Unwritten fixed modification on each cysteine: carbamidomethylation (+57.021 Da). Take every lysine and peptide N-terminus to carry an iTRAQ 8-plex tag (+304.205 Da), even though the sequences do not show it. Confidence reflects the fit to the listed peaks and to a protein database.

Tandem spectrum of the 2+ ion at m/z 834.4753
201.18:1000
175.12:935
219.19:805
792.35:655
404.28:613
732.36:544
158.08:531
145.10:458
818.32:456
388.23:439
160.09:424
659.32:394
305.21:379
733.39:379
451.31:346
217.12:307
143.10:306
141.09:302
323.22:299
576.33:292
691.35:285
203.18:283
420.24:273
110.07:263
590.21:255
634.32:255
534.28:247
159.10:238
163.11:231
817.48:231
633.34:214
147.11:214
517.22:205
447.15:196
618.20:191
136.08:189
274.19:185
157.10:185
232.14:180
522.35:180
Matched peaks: 404.28 (b1) | 451.31 (y1) | 576.33 (b3) | 691.35 (b4) | 522.35 (y2)
Peptide call: VGDN(deam)NVLEAK
Reliability: possible

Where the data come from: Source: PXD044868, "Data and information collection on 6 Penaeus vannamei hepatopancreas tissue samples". The sample was obtained from Penaeus vannamei. Conditions of this sample: material: hepatopancreas; treatment: white spot syndrome virus infection; time: 12 h post infection. Protease for the digest: trypsin. The instrument was Q Exactive HF.